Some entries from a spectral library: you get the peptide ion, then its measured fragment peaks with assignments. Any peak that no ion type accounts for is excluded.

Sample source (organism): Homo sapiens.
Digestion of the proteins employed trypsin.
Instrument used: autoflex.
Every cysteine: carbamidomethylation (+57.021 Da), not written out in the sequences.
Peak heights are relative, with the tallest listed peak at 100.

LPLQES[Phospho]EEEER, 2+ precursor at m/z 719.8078
#1 211.145:5 (b2)
#2 304.161:7 (y2)
#3 324.226:6 (b3)
#4 339.201:10 (int(PLQ))
#5 433.201:11 (y3)
#6 452.291:7 (b4)
#7 509.204:4 (y8-H3PO4^2)
#8 549.691:4 (y8-NH3^2)
#9 558.198:5 (y8^2)
#10 562.248:3 (y4)
#11 614.276:50 (y10-H3PO4^2)
#12 614.737:7 (y9^2)
#13 654.751:17 (y10-NH3^2)
#14 663.263:100 (y10^2)
#15 670.817:48 (parent-H3PO4^2)
#16 691.286:9 (y5)
#17 710.808:5 (parent-H2O^2)
#18 711.299:7 (parent-NH3^2)
#19 760.308:10 (y6-H3PO4)
#20 858.284:26 (y6)
#21 889.352:30 (y7-H3PO4)
#22 987.327:12 (y7)
#23 1017.409:30 (y8-H3PO4)
#24 1097.387:4 (y8-H2O)
#25 1098.361:7 (y8-NH3)
#26 1115.379:3 (y8)
#27 1130.482:10 (y9-H3PO4)
#28 1228.464:18 (y9)
Posterior probability: 0.99